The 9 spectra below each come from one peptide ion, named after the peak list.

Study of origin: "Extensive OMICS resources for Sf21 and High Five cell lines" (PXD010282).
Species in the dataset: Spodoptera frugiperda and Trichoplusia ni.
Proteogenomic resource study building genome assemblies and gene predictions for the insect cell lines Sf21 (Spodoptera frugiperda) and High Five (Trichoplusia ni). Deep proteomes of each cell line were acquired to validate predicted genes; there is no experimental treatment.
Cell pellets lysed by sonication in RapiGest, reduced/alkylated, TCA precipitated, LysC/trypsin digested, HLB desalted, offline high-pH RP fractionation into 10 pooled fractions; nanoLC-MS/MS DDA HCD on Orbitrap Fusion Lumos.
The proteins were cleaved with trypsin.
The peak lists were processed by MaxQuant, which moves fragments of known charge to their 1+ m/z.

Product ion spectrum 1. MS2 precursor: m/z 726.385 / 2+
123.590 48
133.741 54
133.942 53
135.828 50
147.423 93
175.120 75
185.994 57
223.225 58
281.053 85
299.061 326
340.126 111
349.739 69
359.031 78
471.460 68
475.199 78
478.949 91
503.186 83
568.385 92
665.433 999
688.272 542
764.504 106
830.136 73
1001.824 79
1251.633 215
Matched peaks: y5 568.385, y6 665.433, y7 764.504, b3 340.126, b4 503.186, b6 688.272
What it could be:
1. (-17.03)-QNNYNAVPPPVKK - 90%

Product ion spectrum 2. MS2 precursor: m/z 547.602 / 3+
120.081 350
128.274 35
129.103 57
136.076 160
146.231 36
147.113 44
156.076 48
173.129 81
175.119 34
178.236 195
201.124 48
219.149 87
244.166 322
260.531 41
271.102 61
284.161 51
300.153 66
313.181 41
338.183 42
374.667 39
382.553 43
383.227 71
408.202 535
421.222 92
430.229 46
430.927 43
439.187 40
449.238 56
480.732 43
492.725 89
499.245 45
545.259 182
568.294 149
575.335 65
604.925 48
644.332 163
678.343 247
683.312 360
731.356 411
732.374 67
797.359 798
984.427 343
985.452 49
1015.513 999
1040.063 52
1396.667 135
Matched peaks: y1 147.113, y2 244.166, y4 430.229, y5 545.259, y6 644.332, y7 731.356, b3 421.222, b4 568.294, b5 683.312, b6 797.359, b8^2+ 499.245, y1-H2O 129.103, internal LS-CO 173.129, internal LS 201.124, imm. F 120.081, imm. Y 136.076
What it could be:
1. RTYFDNLSVDDAPK - 99%

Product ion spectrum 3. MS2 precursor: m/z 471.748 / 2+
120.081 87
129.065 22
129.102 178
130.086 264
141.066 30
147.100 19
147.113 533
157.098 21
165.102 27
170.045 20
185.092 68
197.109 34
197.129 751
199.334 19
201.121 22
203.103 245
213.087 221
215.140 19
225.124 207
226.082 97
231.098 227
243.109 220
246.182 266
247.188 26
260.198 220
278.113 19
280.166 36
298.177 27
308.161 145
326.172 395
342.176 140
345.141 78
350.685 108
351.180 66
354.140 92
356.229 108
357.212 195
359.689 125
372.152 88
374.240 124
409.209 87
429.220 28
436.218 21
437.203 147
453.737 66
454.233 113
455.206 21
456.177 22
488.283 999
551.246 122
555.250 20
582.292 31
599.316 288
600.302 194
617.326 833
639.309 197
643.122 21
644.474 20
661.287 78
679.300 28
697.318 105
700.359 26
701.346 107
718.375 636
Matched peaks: y1 147.113, y2 246.182, y3 374.240, y4 488.283, y5 617.326, y6 718.375, y6^2+ 359.689, b2 225.124, b3 326.172, b6 697.318, y1-H2O 129.102, y1-NH3 130.086, y3-H2O 356.229, y3-NH3 357.212, y5-H2O 599.316, y5-NH3 600.302, y6-H2O 700.359, y6-NH3 701.346, y6-H2O^2+ 350.685, y6-NH3^2+ 351.180, b3-H2O 308.161, b4-H2O 437.203, b5-H2O 551.246, b6-H2O 679.300, a2 197.129, a3 298.177, internal TE-CO 203.103, internal TE-H2O 213.087, internal LT 215.140, internal TE 231.098, internal NQ 243.109, internal NQV 342.176, internal TEN 345.141, internal ENQ-H2O 354.140, internal ENQ 372.152
What it could be:
1. (-17.03)-QLTENQVK - 99%

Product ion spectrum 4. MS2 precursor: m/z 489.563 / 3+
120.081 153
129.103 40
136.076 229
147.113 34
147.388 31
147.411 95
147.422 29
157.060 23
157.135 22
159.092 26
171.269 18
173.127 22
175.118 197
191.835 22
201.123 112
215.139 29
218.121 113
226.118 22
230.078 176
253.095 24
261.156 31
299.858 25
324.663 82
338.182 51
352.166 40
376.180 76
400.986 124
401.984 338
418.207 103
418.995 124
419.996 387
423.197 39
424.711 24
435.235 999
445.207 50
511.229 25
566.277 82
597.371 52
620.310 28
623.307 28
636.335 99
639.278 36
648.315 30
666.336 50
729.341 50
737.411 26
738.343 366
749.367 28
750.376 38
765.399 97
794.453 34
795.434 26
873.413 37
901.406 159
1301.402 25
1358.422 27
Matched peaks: y1 175.118, y2 338.182, y3 435.235, y3^2+ 218.121, y4 566.277, y5 729.341, b3 352.166, b4 423.197, b6 623.307, b7 738.343, b8 901.406, y3-NH3 418.207, a8 873.413, internal SL-CO 173.127, internal SL 201.123, internal DH 253.095, imm. Y 136.076
What it could be:
1. VDHASLDYMPYR - 99%

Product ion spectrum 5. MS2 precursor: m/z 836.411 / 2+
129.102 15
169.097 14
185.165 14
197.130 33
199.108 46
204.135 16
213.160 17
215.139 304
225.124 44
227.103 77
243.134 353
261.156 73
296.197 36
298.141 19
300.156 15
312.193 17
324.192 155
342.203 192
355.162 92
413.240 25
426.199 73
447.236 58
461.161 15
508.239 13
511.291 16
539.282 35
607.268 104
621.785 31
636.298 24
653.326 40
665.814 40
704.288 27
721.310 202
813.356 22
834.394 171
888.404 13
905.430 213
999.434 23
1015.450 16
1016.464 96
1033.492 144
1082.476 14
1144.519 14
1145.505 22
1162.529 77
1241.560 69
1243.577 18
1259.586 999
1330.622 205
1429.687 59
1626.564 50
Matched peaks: y2 204.135, y3 261.156, y4 447.236, y5 607.268, y6 721.310, y7 834.394, y8 905.430, y9 1033.492, y10 1162.529, y11 1259.586, y12 1330.622, y12^2+ 665.814, y13 1429.687, b2 243.134, b3 342.203, b4 413.240, y1-H2O 129.102, y6-NH3 704.288, y8-NH3 888.404, y9-NH3 1016.464, y10-H2O 1144.519, y10-NH3 1145.505, y11-NH3^2+ 621.785, b2-H2O 225.124, b3-H2O 324.192, a2 215.139, internal AP 169.097, internal IV-CO 185.165, internal PE-CO 199.108, internal IV 213.160, internal PE 227.103, internal APE 298.141, internal PEQ 355.162, internal APEQ 426.199, internal NC(+57.02)W 461.161, internal PEQAL 539.282, internal PEQALN 653.326
What it could be:
1. EIVAPEQALNC(+57.02)WGGK - 99%

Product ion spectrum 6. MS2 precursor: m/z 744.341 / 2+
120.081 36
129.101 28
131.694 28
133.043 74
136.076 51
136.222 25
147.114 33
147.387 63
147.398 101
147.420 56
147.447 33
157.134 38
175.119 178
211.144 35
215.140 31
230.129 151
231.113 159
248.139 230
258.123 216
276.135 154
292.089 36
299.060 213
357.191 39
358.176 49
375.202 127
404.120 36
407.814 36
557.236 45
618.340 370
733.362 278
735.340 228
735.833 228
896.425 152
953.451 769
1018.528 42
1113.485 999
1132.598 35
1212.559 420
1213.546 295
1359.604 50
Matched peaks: y1 175.119, y5 618.340, y6 733.362, y7 896.425, y8 953.451, y9 1113.485, y9^2+ 557.236, y10 1212.559, y11 1359.604, b2 276.135, b3 375.202, b2-H2O 258.123, b3-H2O 357.191, b3-NH3 358.176, a2 248.139, prec-H2O^2+ 735.340, prec-NH3^2+ 735.833, imm. F 120.081, imm. C(cam) 133.043, imm. Y 136.076
What it could be:
1. QFVC(+57.02)GYDGC(+57.02)ILR - 99%

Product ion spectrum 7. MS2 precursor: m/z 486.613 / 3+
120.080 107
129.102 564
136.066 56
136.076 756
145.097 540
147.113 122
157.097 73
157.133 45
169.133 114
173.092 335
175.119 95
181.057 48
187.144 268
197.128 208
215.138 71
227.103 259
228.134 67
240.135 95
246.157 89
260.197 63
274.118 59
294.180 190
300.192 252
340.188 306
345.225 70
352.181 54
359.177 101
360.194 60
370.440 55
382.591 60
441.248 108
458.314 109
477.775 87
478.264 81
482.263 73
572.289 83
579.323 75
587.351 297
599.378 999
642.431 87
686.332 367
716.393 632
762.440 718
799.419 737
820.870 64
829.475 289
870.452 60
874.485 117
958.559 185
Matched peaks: y1 147.113, y2 260.197, y3^2+ 187.144, y5 599.378, y5^2+ 300.192, y6 762.440, y8 958.559, b2 157.097, b5-H2O 482.263, a2 129.102, internal PV-CO 169.133, internal PV 197.128, internal LT 215.138, internal EP 227.103, internal PEI 340.188, internal PVY 360.194, imm. Y 136.076
What it could be:
1. GVLTEPVYPEIIK - 99%

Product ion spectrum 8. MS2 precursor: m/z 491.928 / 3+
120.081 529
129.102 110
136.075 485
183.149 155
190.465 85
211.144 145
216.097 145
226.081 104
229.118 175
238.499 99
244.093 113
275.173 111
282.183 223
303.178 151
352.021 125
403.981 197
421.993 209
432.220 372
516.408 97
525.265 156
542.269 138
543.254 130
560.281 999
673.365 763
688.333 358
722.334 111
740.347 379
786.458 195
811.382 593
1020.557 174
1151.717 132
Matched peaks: y2 303.178, y3 432.220, y4 560.281, y5 673.365, y8 1020.557, b2 244.093, b5 525.265, b6 688.333, y4-H2O 542.269, y4-NH3 543.254, b2-H2O 226.081, a2 216.097, internal PL-CO 183.149, internal PL 211.144, internal PLA 282.183, imm. Y 136.075
What it could be:
1. NEPLAYLLQEQR - 99%

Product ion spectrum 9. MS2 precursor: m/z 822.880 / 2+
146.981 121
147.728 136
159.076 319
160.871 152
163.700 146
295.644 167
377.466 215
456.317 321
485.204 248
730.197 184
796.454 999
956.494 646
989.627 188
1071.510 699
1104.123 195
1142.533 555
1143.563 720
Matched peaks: y4 456.317, y7 796.454, y9 1071.510, a2 159.076
What it could be:
1. DASGTAADC(+57.02)PENPVIK - 90%